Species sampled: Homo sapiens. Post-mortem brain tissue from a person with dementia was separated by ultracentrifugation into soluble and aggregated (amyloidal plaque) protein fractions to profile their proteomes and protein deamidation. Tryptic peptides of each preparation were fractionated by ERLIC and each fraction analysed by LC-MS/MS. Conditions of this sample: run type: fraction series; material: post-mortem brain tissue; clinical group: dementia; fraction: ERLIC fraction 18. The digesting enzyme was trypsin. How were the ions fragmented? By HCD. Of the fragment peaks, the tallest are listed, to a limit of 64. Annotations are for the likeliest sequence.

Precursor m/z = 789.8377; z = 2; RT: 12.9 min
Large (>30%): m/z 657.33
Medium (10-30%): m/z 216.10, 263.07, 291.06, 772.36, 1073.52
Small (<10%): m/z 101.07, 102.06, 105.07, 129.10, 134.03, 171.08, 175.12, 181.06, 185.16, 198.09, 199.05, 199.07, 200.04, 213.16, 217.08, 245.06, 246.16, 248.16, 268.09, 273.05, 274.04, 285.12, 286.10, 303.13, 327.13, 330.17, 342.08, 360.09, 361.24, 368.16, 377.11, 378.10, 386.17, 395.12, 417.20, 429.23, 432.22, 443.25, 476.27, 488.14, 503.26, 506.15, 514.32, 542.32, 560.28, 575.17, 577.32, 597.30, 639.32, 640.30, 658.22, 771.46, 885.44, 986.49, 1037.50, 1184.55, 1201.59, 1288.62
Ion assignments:
657.33: y7
1073.52: y11
772.36: y8
246.16: y2
986.49: y10
885.44: y9
432.22: y4
175.12: y1
377.11: b3
488.14: b4-H2O
640.30: y7-NH3
560.28: y6
199.07: internal ES-H2O
506.15: b4
330.17: internal TLD
503.26: y5
217.08: internal ES
575.17: b5-H2O
102.06: imm. E
1184.55: y12-H2O
417.20: internal STLD
639.32: y7-H2O
Shortlist: {"C[Carbamidomethyl]ESQ[Deamidated]STLDPGAGEAR": "confident"}
Mods: carbamidomethylation on C1 and deamidation on Q4; Error: -1.2 ppm; Matched intensity: 58%; Cleavages seen: 11 of 14; Protein's organism: Homo sapiens